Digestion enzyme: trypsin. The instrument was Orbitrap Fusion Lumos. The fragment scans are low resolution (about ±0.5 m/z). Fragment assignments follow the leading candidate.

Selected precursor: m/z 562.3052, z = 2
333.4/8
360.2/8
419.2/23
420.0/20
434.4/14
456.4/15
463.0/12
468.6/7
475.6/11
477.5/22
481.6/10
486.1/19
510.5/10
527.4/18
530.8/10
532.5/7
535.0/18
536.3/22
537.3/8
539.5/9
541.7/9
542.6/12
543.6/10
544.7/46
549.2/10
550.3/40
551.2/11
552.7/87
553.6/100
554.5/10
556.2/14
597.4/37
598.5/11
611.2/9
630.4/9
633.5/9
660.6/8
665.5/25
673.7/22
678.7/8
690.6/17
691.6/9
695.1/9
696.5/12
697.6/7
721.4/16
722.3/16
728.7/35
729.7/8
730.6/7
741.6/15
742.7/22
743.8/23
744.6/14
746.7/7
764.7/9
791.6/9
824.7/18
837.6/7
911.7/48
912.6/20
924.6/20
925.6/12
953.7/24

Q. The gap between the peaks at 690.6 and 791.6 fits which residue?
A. It works out to 101.0, which fits threonine (T) (residue mass 101.0).

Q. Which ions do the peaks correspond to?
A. {"333.4": "y3 +SVK", "434.4": "y4 +T", "597.4": "y5 +Y", "696.5": "y6 +V", "824.7": "y7 +Q", "953.7": "y8 +E", "527.4": "b5", "690.6": "b6 +Y", "791.6": "b7 +T", "468.6": "y8-H2O++", "510.5": "b5-NH3", "553.6": "precursor-H2O++", "598.5": "y5 iso1", "691.6": "b6 iso1"}

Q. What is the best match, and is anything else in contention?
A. GIEQVYTSVK
Probability: 0.99

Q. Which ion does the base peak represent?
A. The ion observed at m/z 553.6 is precursor-H2O++. It represents the whole peptide after loss of water.

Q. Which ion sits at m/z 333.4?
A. The peak at m/z 333.4 belongs to y3, i.e. the last 3 residues (SVK), charge 1+.

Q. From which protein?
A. AMP-dependent synthetase/ligase domain-containing protein (SELMODRAFT_95195, D8RIP9), residues 240 to 249.